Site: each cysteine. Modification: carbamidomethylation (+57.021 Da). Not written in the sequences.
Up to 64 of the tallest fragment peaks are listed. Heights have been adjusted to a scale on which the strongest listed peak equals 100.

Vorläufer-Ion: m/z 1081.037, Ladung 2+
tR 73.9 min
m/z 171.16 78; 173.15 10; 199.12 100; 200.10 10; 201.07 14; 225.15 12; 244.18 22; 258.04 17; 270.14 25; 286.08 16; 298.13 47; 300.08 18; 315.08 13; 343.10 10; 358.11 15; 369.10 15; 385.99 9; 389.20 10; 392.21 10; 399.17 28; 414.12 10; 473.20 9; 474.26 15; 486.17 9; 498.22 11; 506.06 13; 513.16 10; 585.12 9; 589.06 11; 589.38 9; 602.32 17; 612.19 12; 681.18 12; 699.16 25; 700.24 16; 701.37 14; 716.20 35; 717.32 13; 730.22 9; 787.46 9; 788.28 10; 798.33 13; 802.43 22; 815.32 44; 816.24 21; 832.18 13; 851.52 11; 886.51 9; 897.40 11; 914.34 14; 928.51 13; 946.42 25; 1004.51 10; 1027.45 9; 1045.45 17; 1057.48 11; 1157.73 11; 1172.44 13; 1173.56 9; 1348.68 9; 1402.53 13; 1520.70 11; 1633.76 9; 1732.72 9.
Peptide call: VVVAENFDEIVNNEDKDVL (prob. 99%)
Elemental formula: C94H149N23O35; Monoisotopic mass: 2160.0586 Da; Matched intensity: 41%; Bonds covered: 10 of 18; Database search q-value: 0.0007; Measured neutral mass: 2160.059 Da; Peptide ends: one end was not made by the enzyme
Assigned peaks: 199.12 is b2, 171.16 is a2, 298.13 is b3, 815.32 is y7-NH3, 946.42 is y8, 270.14 is a3, 816.24 is y7-NH3 iso1, 1045.45 is y9, 369.10 is b4, 474.26 is y4, 1402.53 is y12, 612.19 is b6, 498.22 is b5, 1027.45 is y9-H2O, 589.38 is y5

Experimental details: The digest was prepared with trypsin. Frag. method: HCD. Expect fragment mass errors of up to 0.5 m/z.